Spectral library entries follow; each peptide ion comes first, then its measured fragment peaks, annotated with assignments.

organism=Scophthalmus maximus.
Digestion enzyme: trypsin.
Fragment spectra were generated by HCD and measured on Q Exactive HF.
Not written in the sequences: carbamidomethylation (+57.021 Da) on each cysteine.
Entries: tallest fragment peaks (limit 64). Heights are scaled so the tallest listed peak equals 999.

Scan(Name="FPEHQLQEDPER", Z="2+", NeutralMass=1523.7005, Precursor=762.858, mz=[110.071, 120.081, 127.087, 133.043, 175.119, 217.133, 232.112, 245.130, 260.107, 266.125, 267.110, 347.139, 374.170, 375.234, 384.192, 401.215, 483.234, 492.216, 511.229, 516.242, 561.300, 576.276, 621.299, 631.789, 639.286, 640.795, 641.300, 645.289, 680.814, 689.324, 745.338, 746.331, 751.337, 752.364, 753.851, 754.352, 754.839, 773.344, 799.391, 856.905, 857.399, 880.419, 886.424, 895.383, 912.428, 971.463, 976.486, 977.457, 996.441, 997.460, 1006.466, 1009.478, 1014.489, 1014.971, 1015.478, 1015.960, 1097.484, 1104.547, 1124.502, 1151.545, 1212.515, 1280.592, 1281.575, 1372.542], intensity=[110, 63, 66, 99, 240, 104, 500, 67, 104, 56, 52, 48, 48, 82, 47, 999, 59, 45, 101, 114, 208, 341, 47, 43, 120, 58, 64, 78, 49, 392, 56, 52, 70, 124, 131, 224, 115, 162, 47, 60, 75, 51, 297, 69, 69, 80, 83, 74, 91, 110, 106, 49, 262, 324, 505, 135, 44, 47, 429, 167, 85, 143, 99, 52], ann=["imm H", "imm F", "", "", "y1", "a2", "", "b2", "", "internal HQ", "internal EH", "", "b3", "", "y3-17", "y3", "a4", "", "b4", "y4", "", "y9^2+", "", "y10-18^2+", "b5", "y10^2+", "y10^2+ isotope", "y5", "y11-17^2+", "y11^2+", "", "", "", "b6", "precursor-18^2+", "precursor-17^2+", "", "y6", "", "", "", "b7", "y7", "", "", "", "", "", "", "y8-17", "", "b8", "y8", "", "", "", "", "", "b9", "y9", "", "y10", "", ""])
Probability correct: 99%

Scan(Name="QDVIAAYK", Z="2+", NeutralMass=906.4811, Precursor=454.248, mz=[110.071, 120.081, 129.102, 130.066, 130.086, 136.076, 143.117, 147.113, 159.076, 159.092, 175.119, 181.061, 185.164, 187.071, 187.109, 198.088, 199.072, 199.181, 213.160, 216.098, 226.083, 227.066, 244.094, 249.160, 256.166, 288.204, 298.140, 310.176, 325.150, 326.136, 343.163, 360.200, 381.213, 409.216, 411.226, 438.231, 439.222, 445.243, 452.251, 474.267, 475.235, 501.284, 506.275, 509.272, 510.258, 545.307, 546.299, 565.333, 580.308, 587.278, 630.330, 664.407, 680.338, 692.372, 694.362, 695.338, 701.303, 706.349, 722.357, 743.383, 777.390, 779.434, 793.418, 803.410], intensity=[88, 223, 370, 65, 255, 603, 66, 576, 103, 150, 263, 248, 190, 59, 78, 117, 141, 199, 123, 444, 157, 132, 157, 104, 90, 72, 152, 401, 121, 87, 77, 81, 334, 63, 85, 73, 118, 999, 942, 210, 110, 79, 87, 161, 86, 295, 80, 550, 290, 65, 96, 269, 267, 859, 88, 80, 96, 136, 78, 83, 80, 151, 123, 94], ann=["", "", "y1-18", "", "y1-17", "imm Y", "", "y1", "", "", "", "", "internal VI-28", "", "", "", "", "", "internal VI", "a2", "b2-18", "b2-17", "b2", "", "internal IAA", "", "", "y2", "b3-18", "b3-17", "b3", "", "y3", "", "", "b4-18", "b4-17", "precursor-18^2+", "y4", "", "", "", "", "b5-18", "b5-17", "", "", "y5", "b6-18", "", "", "y6", "", "", "", "", "", "", "", "b7-18", "", "y7", "", ""])
Probability correct: 99%

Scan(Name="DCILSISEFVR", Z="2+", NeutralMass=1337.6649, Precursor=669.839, mz=[110.072, 112.076, 120.081, 129.102, 130.087, 133.061, 136.076, 143.118, 147.113, 157.134, 159.092, 175.119, 183.149, 185.129, 185.165, 187.108, 199.181, 200.140, 201.124, 213.160, 215.140, 225.967, 228.171, 248.070, 259.040, 276.065, 288.139, 292.133, 298.140, 314.118, 389.149, 399.209, 460.239, 484.223, 502.233, 533.265, 550.297, 591.275, 591.785, 637.330, 647.821, 697.358, 720.395, 745.349, 750.415, 762.880, 763.370, 784.426, 791.391, 819.451, 837.445, 847.955, 882.418, 903.480, 912.503, 912.980, 913.470, 932.525, 950.531, 952.516, 979.507, 1063.615, 1126.552, 1181.556], intensity=[168, 68, 477, 155, 62, 277, 210, 74, 119, 286, 80, 203, 72, 152, 300, 60, 61, 81, 81, 159, 72, 68, 64, 122, 75, 996, 76, 66, 476, 98, 328, 90, 211, 267, 79, 74, 113, 153, 84, 405, 186, 193, 111, 351, 296, 64, 65, 74, 365, 152, 984, 111, 109, 96, 227, 99, 123, 63, 999, 68, 113, 381, 153, 136], ann=["", "", "imm F", "", "", "", "", "", "", "", "", "y1", "", "", "", "", "", "", "internal LS", "", "", "", "", "a2", "", "b2", "", "", "", "", "b3", "", "", "b4-18", "b4", "", "y4", "", "", "y5", "", "", "", "", "y6", "", "", "", "", "", "y7", "", "", "", "", "", "", "y8-18", "y8", "", "", "y9", "", ""])
Probability correct: 99%

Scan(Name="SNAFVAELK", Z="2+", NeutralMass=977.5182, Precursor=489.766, mz=[110.071, 115.050, 120.081, 129.102, 130.086, 136.076, 147.113, 157.061, 157.133, 158.093, 159.112, 167.045, 171.113, 174.087, 175.119, 185.056, 185.129, 185.165, 186.088, 191.118, 199.182, 201.087, 202.082, 219.113, 219.149, 225.972, 228.098, 242.187, 255.109, 256.093, 260.197, 273.120, 273.157, 288.131, 300.155, 314.172, 318.181, 357.156, 371.229, 375.166, 389.240, 392.193, 403.162, 413.240, 429.221, 447.225, 460.277, 461.286, 481.289, 518.258, 559.346, 596.351, 642.366, 647.345, 702.336, 706.414, 721.500, 759.429, 760.429, 765.404, 777.450, 794.445, 830.447, 891.495], intensity=[35, 117, 292, 138, 107, 59, 235, 211, 88, 50, 27, 80, 51, 120, 60, 217, 49, 52, 36, 95, 28, 66, 999, 78, 32, 29, 155, 41, 33, 115, 324, 329, 30, 27, 129, 41, 80, 48, 69, 535, 125, 30, 90, 43, 39, 73, 444, 70, 132, 75, 855, 27, 37, 41, 28, 624, 28, 27, 36, 76, 700, 83, 28, 27], ann=["", "", "imm F", "y1-18", "y1-17", "", "y1", "", "", "internal NA-28", "", "", "internal VA", "a2", "", "b2-17", "", "", "internal NA", "internal AF-28", "", "internal AE", "b2", "internal AF", "", "", "", "y2-18", "b3-18", "b3-17", "y2", "b3", "", "", "internal VAE", "internal AEL", "internal AFV", "", "y3-18", "", "y3", "", "b4-17", "internal VAEL", "", "internal FVAE", "y4", "", "", "", "y5", "", "", "", "", "y6", "", "", "y7-17", "", "y7", "", "", "y8"])
Probability correct: 99%

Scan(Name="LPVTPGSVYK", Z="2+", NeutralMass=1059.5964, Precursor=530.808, mz=[110.071, 120.081, 129.102, 130.086, 132.077, 132.102, 136.076, 143.118, 147.113, 169.134, 173.129, 175.119, 183.149, 197.129, 201.124, 211.144, 217.082, 225.098, 226.082, 243.107, 243.136, 245.077, 288.630, 298.176, 310.176, 310.214, 325.679, 329.177, 334.188, 343.175, 362.183, 364.696, 400.688, 411.260, 418.699, 433.254, 451.212, 461.249, 465.209, 465.269, 474.266, 521.746, 548.286, 553.298, 600.259, 632.344, 650.351, 658.298, 660.299, 699.329, 704.393, 705.408, 707.375, 714.433, 733.389, 734.377, 751.399, 800.364, 801.393, 817.483, 832.453, 850.466, 929.429, 947.518], intensity=[225, 58, 158, 67, 75, 44, 189, 44, 162, 511, 48, 88, 319, 461, 62, 325, 50, 51, 50, 93, 97, 74, 49, 273, 113, 67, 44, 99, 55, 69, 230, 52, 447, 74, 72, 63, 151, 81, 259, 118, 956, 82, 52, 56, 99, 50, 979, 61, 42, 76, 181, 69, 50, 41, 67, 42, 999, 128, 63, 155, 61, 567, 52, 241], ann=["", "", "y1-18", "y1-17", "", "", "imm Y", "", "y1", "internal PV-28", "internal VT-28", "", "a2", "internal PV", "internal VT", "b2", "", "", "", "", "", "", "", "internal PVT", "y2", "b3", "y6^2+", "", "", "", "", "", "", "b4", "", "", "", "", "", "", "y9^2+", "", "", "y5", "", "y6-18", "y6", "", "", "", "", "", "", "", "y7-18", "y7-17", "y7", "", "", "", "y8-18", "y8", "", "y9"])
Probability correct: 99%